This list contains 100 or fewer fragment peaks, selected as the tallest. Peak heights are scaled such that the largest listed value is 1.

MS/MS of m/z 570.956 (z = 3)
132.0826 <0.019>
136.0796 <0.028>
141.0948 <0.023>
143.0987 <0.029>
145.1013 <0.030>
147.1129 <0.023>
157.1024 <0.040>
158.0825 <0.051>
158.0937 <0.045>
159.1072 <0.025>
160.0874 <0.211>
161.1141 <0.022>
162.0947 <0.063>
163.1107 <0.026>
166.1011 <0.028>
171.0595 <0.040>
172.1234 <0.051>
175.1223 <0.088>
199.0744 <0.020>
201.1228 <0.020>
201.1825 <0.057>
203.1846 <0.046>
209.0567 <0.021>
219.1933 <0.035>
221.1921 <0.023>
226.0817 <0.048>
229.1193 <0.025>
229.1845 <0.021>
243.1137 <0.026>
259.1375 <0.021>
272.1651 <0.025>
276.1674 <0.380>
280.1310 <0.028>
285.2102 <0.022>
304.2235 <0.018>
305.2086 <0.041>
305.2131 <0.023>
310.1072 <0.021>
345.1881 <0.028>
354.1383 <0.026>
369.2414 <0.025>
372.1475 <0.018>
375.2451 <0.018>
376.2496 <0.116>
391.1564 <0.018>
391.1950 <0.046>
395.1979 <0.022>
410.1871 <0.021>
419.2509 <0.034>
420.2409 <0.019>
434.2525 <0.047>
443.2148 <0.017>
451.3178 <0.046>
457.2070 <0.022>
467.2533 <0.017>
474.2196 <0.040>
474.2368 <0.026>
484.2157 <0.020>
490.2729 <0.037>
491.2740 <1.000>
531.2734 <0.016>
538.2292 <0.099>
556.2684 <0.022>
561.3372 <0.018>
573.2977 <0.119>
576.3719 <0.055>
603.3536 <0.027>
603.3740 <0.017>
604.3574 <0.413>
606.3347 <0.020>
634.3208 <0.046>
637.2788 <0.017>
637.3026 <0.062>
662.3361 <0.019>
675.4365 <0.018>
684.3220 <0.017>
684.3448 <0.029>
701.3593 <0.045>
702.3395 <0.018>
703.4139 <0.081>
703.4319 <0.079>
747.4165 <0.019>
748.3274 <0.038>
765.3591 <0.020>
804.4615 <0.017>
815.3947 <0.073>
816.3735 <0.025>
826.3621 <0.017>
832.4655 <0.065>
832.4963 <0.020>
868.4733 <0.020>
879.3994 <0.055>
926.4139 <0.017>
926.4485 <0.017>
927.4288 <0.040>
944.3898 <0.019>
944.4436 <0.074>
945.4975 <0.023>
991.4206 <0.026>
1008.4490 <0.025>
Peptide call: (itraq8)-ADIVENQVM(ox)DTR
Match probability: 0.99
Mods: an iTRAQ 8-plex tag on the N-terminus and oxidation on M9
Molecular formula: C63[13C]7H119N20[15N]O26S
Explained intensity: 56%
Bond coverage: 11 of 11
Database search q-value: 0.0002
Protein match: Glutathione S-transferase Mu 1 (Gstm1, P10649)
Organism: Mus musculus
Precursor neutral mass: 1709.846 Da
Order taken from the database: none
Explained peaks:
158.0937	y1-17
175.1223	y1
201.1228	int(DI-28)
229.1193	int(DI)
259.1375	y2-17
276.1674	y2
305.2131	tag ion
376.2496	b1
391.1950	y3
491.2740	b2
538.2292	y4
573.2977	y5-64
576.3719	a3
604.3574	b3
637.3026	y5
675.4365	a4
701.3593	y6-64
703.4319	b4
748.3274	y6-17
765.3591	y6
832.4655	b5
879.3994	y7
944.4436	y8-64
991.4206	y8-17
1008.4490	y8

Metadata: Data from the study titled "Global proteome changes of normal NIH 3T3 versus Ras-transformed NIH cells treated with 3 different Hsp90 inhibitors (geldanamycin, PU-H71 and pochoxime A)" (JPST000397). The sample analysed here came from Mus musculus. The sample: material: cultured fibroblast cells; time: 24 h treatment; medium: DMEM with 10% fetal bovine serum; mixed in run: normal NIH-3T3 and Ras-transformed NIH-3T3 cells treated with vehicle (DMSO), geldanamycin, PU-H71 or pochoxime A. Proteins were cut into peptides with trypsin. The mass spectrometer was TripleTOF 5600.